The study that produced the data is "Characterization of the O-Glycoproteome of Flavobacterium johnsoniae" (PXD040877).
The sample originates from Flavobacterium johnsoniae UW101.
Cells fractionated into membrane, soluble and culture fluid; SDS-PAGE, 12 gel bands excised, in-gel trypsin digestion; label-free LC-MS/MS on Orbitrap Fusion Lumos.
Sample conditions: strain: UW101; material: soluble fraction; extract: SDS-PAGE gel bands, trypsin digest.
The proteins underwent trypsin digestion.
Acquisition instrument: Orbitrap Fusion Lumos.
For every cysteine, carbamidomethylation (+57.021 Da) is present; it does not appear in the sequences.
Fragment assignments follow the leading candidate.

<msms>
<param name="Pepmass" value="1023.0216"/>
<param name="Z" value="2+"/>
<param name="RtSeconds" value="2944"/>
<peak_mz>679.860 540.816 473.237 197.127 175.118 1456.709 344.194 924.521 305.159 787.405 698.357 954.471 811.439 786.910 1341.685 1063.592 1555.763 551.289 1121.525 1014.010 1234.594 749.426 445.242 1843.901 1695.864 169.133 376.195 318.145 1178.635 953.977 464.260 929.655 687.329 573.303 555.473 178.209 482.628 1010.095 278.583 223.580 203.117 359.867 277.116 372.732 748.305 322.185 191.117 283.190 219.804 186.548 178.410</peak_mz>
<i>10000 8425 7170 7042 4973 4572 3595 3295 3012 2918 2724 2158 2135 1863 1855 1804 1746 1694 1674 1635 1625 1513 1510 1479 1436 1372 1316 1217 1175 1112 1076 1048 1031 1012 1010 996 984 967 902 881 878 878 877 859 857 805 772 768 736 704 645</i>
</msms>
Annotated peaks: 175.12 -> y1; 322.19 -> y2; 464.26 -> y4; 551.29 -> y5; 698.36 -> y6; 811.44 -> y7; 924.52 -> y8; 540.82 -> y9 2+; 679.86 -> y11 2+; 786.91 -> y13 2+; 197.13 -> b2; 344.19 -> b3; 473.24 -> b4; 687.33 -> b6; 1121.53 -> b9; 1234.59 -> b10; 305.16 -> y2-NH3; 376.20 -> y3-NH3; 1063.59 -> y9-NH3; 1341.69 -> y11-NH3; 1456.71 -> y12-NH3; 169.13 -> a2; 445.24 -> a4; 1014.01 -> precursor-H2O 2+; 277.12 -> FE internal; 787.41 -> y13 2+ isotope
Top hit: [+26.0157]-LGFEVDYDRIIFSAAFR
ID confidence: 90%
Modified residues: an acetaldehyde adduct on the N-terminus
Theoretical neutral mass: 2044.0418 Da
Error: -6.4 ppm
Matched intensity: 75%
Backbone bonds with an ion: 12 of 16
Protein match: Deoxyguanosinetriphosphate triphosphohydrolase (Fjoh_1521, A5FJS0)
Protein positions: 28-44
Species: Flavobacterium johnsoniae